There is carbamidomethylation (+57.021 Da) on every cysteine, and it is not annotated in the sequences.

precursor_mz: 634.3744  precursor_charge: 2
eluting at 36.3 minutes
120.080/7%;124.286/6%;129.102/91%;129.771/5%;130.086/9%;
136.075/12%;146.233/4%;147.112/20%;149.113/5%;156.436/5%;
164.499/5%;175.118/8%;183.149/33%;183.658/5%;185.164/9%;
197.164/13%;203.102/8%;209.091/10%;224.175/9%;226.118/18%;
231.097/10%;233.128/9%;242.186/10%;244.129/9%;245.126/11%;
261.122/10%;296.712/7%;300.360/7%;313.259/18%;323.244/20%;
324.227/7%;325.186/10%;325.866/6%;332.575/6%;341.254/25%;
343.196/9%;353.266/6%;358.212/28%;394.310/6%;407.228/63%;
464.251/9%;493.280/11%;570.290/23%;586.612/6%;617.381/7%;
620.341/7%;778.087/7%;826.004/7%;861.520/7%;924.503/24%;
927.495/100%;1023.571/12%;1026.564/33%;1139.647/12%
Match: KIVPFIYPYK
How sure: near certain
Modifications: none
Chemical formula: C66H98N12O13
Monoisotopic mass: 1266.7376 Da
Mass error: -2.7 ppm
Bond coverage: 6 of 9
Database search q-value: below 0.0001
Protein match: ABC transporter related (Fjoh_0115, A5FNR8)
Taxon: Flavobacterium johnsoniae
Measured neutral mass: 1266.734 Da
Order not fixed by the main ion series: P4-I6, P8-Y9
Fragment matches:
120.080  immonium F
129.102  y_1-H2O
130.086  y_1-NH3
136.075  immonium Y
147.112  y_1
224.175  b_2-H2O
233.128  int YP-CO
242.186  b_2
245.126  int PF
261.122  int YP
313.259  a_3
323.244  b_3-H2O
324.227  b_3-NH3
341.254  b_3
358.212  int PFI
407.228  y_3
464.251  y_7^2
570.290  y_4
861.520  b_7
927.495  y_7
1026.564  y_8
1139.647  y_9

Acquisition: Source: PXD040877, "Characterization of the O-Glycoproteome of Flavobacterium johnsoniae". Sample: Flavobacterium johnsoniae UW101. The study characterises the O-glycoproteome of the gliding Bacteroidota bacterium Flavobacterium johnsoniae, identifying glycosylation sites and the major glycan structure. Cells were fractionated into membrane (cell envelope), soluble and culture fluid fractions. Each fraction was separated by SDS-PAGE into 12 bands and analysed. Sample conditions: strain: UW101; extract: SDS-PAGE gel bands, trypsin digest. Enzymatic digestion was performed using trypsin. Instrument used: Orbitrap Fusion Lumos.